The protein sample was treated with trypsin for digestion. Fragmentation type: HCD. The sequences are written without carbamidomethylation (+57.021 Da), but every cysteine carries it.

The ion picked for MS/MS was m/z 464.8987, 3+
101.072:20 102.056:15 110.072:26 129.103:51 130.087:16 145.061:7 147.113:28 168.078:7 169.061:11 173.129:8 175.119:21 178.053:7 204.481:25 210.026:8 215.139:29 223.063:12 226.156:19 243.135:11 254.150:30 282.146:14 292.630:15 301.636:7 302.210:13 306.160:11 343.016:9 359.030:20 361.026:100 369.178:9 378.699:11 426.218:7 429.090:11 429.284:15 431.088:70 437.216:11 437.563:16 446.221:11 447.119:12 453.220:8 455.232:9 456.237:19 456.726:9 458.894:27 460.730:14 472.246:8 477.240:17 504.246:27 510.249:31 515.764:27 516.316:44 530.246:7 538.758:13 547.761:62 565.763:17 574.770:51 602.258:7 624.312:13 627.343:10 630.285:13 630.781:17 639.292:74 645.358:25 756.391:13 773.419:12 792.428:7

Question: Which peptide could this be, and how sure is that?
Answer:
1. QGISSM(ox)QESGPKK - very high

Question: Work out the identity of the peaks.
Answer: 547.761 -> y(10)²⁺; 129.103 -> y(1)-H2O; 516.316 -> y(5); 147.113 -> y(1); 504.246 -> y(9)²⁺; 458.894 -> precursor-H2O³⁺; 515.764 -> y(10)-CH4SO²⁺; 645.358 -> y(6); 101.072 -> a(1); 130.087 -> y(1)-NH3; 102.056 -> E immonium; 429.284 -> y(4); 282.146 -> b(3)-NH3; 460.730 -> y(8)²⁺; 756.391 -> y(7)-NH3; 538.758 -> y(10)-H2O²⁺; 773.419 -> y(7); 169.061 -> b(2)-NH3; 378.699 -> y(7)-NH3²⁺; 627.343 -> y(6)-H2O; 369.178 -> b(4)-NH3; 472.246 -> y(9)-CH4SO²⁺; 602.258 -> b(6)-H2O; 168.078 -> b(2)-H2O

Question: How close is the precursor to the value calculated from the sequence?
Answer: The error is +2.0 ppm relative to the theoretical m/z of 464.8978.

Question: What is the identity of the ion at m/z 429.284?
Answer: m/z 429.284 represents y(4), namely the last 4 residues (GPKK), charge 1+.

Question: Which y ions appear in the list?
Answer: y1, y4, y5, y6, y7, y8, y9 and y10.